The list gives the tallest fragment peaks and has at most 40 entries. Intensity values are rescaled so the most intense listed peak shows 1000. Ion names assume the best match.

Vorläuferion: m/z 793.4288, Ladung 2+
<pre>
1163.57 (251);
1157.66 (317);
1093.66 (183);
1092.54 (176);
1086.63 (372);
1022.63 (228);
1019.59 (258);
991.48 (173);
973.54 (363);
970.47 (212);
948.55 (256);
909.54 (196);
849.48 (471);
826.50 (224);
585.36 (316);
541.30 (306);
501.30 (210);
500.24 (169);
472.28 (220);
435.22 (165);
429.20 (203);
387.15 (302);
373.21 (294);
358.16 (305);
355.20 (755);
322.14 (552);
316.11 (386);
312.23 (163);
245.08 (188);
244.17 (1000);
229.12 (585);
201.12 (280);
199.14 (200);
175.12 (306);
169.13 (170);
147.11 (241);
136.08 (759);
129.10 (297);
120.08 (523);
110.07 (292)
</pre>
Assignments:
y1 147.11
y2 244.17
y3 373.21
y4 472.28
y5 585.36
y7 826.50
y8 973.54
y9 1086.63
y10 1157.66
b2 229.12
b3 358.16
b4 429.20
b5 500.24
y1-H2O 129.10
y3-H2O 355.20
y8-CH4SO 909.54
y9-CH4SO 1022.63
y10-CH4SO 1093.66
a2 201.12
internal DE 245.08
internal DEA 316.11
internal DEAA 387.15
Best hit: LDEAALM[+15.9949]QILVEPK, 99%
PTMs: oxidation on M7
Molecular formula: C70H120N16O23S
Explained intensity: 58%
Bond coverage: 11 of 13
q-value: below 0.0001
Protein: ATP-dependent Clp protease ATP-binding subunit ClpX (clpX, Q0KBK3)
Location: 318-331
Species: Cupriavidus necator
Measured neutral mass: 1584.843 Da
Another precursor seems to contribute: SAYLMAVGGAAYLVAK, charge 2, m/z 792.93; its peaks: b3 322.14, b4 435.22, y9 849.48, y10 948.55, y11 1019.59

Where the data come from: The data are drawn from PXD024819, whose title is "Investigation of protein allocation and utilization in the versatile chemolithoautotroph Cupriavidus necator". Taxonomy: Cupriavidus necator H16. Conditions of this sample: strain: H16 (DSM 428); genome: GCA_000009285.2; material: whole cells; setting: chemostat steady state; medium: minimal medium, ammonium limitation (fructose carbon source); dilution rate: 0.20 per hour. Protein cleavage by trypsin. Instrument = Q Exactive HF; fragmentation = HCD.